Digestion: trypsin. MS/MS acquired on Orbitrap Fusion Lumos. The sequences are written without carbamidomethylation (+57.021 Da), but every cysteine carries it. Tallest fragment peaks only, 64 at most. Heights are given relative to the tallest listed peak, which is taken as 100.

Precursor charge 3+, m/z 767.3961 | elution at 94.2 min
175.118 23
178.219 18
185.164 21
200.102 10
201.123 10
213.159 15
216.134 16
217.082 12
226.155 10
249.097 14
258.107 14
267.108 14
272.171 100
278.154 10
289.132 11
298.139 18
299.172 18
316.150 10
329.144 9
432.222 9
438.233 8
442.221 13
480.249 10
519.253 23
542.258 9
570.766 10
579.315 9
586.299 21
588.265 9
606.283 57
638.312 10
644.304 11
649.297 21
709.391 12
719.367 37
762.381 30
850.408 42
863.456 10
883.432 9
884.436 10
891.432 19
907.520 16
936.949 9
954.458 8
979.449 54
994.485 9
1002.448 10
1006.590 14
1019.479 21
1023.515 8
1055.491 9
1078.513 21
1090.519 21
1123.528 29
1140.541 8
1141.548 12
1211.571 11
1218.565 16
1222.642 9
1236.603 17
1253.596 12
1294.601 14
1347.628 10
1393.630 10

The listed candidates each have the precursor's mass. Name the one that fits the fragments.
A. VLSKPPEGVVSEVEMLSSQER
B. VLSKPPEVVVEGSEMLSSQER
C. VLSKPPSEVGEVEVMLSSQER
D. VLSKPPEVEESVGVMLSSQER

Answer: A

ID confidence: 99%
Explained peaks: y1 (175.118); y3 (432.222); y4 (519.253); y5 (606.283); y6 (719.367); y7 (850.408); y8 (979.449); y9 (1078.513); y11 (1294.601); y17(2+) (936.949); b2 (213.159); b9 (907.520); b10 (1006.590); y5-H2O (588.265); a2 (185.164); VSE-H2O internal (298.139); VSE internal (316.150); PPEGVV internal (579.315)
Further peaks fit a co-eluting peptide: CKPSLPAEAEGAAQELENQMK/3 at m/z 767.70, with y2 (278.154); b2 (289.132); b5 (586.299); y5 (649.297); y6 (762.381); b8 (883.432); y8 (1019.479); y9 (1090.519); b12 (1211.571)